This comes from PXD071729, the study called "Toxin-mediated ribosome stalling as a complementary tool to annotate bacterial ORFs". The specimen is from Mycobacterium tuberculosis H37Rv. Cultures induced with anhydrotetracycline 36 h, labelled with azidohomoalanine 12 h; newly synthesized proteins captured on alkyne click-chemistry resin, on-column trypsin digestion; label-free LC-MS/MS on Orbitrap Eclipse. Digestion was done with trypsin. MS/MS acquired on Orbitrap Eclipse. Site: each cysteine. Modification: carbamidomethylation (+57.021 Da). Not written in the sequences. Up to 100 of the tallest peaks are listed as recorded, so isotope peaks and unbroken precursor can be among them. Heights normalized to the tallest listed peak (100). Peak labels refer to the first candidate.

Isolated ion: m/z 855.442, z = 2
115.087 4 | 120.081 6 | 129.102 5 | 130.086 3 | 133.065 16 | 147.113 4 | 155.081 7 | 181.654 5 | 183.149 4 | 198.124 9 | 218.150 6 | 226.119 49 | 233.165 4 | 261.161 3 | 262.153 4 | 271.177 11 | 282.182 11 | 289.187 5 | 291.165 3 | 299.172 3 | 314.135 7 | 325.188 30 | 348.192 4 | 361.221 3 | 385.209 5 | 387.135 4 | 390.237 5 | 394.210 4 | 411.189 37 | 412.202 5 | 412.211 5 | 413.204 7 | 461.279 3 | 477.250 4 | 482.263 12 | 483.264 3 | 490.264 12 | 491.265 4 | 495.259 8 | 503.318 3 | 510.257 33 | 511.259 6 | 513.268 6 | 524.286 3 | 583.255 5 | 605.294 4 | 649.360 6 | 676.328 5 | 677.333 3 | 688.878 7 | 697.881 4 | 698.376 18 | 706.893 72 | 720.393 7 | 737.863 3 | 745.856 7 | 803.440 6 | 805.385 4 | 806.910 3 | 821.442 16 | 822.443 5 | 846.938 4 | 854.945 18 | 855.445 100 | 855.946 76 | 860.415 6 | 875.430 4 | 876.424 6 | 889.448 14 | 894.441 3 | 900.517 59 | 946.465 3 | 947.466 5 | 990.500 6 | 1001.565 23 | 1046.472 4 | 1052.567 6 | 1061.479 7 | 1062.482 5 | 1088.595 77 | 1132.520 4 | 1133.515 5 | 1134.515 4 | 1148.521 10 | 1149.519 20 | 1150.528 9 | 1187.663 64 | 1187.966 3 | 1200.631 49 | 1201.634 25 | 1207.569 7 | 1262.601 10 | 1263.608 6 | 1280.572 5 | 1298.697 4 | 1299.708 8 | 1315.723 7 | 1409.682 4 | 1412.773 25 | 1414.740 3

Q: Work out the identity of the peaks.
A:
m/z 855.445: prec^2
m/z 855.946: prec^2+i
m/z 1200.631: y_11
m/z 411.189: b_4
m/z 510.257: b_5
m/z 1201.634: y_11+i
m/z 821.442: b_8
m/z 889.448: y_8
m/z 482.263: a_5
m/z 271.177: y_3-H2O
m/z 1299.708: y_12
m/z 1207.569: b_11
m/z 314.135: int(PTD)
m/z 413.204: int(PTDV)
m/z 720.393: b_7
m/z 990.500: y_9
m/z 218.150: y_2
m/z 511.259: b_5+i
m/z 803.440: b_8-H2O
m/z 289.187: y_3
m/z 129.102: y_1-H2O
m/z 390.237: y_4
m/z 822.443: b_8+i
m/z 147.113: y_1
m/z 846.938: prec-NH3^2
m/z 387.135: int(PCE)
m/z 806.910: y_15^2
m/z 503.318: y_5
m/z 483.264: a_5+i
m/z 130.086: y_1-NH3
m/z 1414.740: y_13

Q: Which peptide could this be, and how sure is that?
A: PPTDVPITPCELTAAK - very strong, 99%

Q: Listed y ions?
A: y1, y2, y3, y4, y5, y8, y9, y11, y12, y13 and y15.

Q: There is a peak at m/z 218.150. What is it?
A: m/z 218.150 represents y_2, namely the last 2 residues (AK), charge 1+.